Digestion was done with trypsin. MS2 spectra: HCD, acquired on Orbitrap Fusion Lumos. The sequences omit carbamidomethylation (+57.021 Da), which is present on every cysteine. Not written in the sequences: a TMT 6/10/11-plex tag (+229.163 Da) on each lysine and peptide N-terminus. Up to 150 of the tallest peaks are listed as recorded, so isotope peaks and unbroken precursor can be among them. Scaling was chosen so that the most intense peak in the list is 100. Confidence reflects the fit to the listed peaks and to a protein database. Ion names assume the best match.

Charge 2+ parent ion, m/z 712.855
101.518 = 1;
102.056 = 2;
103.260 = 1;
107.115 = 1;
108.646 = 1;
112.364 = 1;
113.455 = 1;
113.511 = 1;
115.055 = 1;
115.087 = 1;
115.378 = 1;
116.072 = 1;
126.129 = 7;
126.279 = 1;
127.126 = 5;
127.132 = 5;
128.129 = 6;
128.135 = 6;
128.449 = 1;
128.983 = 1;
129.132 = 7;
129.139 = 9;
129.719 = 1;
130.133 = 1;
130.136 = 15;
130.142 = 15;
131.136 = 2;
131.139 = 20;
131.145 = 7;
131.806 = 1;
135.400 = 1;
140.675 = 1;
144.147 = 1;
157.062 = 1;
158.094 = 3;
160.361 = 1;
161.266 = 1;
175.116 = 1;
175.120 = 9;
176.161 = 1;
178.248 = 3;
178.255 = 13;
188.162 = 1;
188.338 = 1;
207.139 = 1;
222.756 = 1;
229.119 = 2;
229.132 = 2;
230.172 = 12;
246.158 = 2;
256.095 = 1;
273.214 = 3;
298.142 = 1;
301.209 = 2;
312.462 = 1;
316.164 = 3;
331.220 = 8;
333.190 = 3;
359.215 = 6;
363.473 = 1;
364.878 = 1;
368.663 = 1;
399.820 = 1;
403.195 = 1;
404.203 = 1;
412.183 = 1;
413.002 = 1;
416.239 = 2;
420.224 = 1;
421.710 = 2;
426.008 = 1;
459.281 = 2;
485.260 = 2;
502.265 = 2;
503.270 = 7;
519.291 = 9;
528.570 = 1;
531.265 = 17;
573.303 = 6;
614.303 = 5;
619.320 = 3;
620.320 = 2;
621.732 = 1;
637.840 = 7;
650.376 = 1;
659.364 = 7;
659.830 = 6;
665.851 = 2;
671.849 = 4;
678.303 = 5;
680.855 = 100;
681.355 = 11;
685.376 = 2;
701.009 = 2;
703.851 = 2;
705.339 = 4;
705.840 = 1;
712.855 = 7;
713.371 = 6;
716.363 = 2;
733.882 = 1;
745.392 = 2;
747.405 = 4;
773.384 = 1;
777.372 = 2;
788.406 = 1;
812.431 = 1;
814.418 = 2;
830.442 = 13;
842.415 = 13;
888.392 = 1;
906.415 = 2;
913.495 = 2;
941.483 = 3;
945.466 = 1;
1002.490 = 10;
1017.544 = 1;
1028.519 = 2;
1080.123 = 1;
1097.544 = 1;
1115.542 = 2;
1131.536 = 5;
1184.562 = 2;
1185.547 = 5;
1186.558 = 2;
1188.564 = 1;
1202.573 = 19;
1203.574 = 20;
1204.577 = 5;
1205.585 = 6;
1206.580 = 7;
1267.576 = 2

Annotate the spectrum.
y1 +R: 175.120
y2 +A: 246.158
y3 +S: 333.190
y4 +S: 420.224
y5 +V: 519.291
y7 +VE: 747.405
b1 +E: 359.215
b2 +G: 416.239
b3 +D: 531.265
b4 +M(ox): 678.303
b5 +V: 777.372
b6 +E: 906.415
y1-NH3: 158.094
y2-NH3: 229.132
y3-NH3: 316.164
y4-NH3: 403.195
y5-NH3: 502.265
y8-CH4SO: 830.442
y9-CH4SO: 945.466
y10-CH4SO: 1002.490
b4-CH4SO: 614.303
b5-CH4SO: 713.371
b6-CH4SO: 842.415
b7-CH4SO: 941.483
b8-CH4SO: 1028.519
b9-CH4SO: 1115.542
a1: 331.220
a3: 503.270
p-CH4SO++: 680.855
p-H2O++: 703.851
p++: 712.855
imm(E): 102.056
whole tag: 230.172
reporter ion: 126.129
reporter ion: 127.126
reporter ion: 127.132
reporter ion: 128.129
reporter ion: 128.135
reporter ion: 129.132
reporter ion: 129.139
reporter ion: 130.133
reporter ion: 130.136
reporter ion: 130.142
reporter ion: 131.136
reporter ion: 131.139
reporter ion: 131.145
p-CH4SO++ iso1: 681.355

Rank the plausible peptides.
1) EGDM(ox)VEVSSAR [99%]

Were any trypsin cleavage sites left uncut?
Zero.

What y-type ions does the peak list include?
y1, y2, y3, y4, y5 and y7.

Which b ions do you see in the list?
b1, b2, b3, b4, b5 and b6.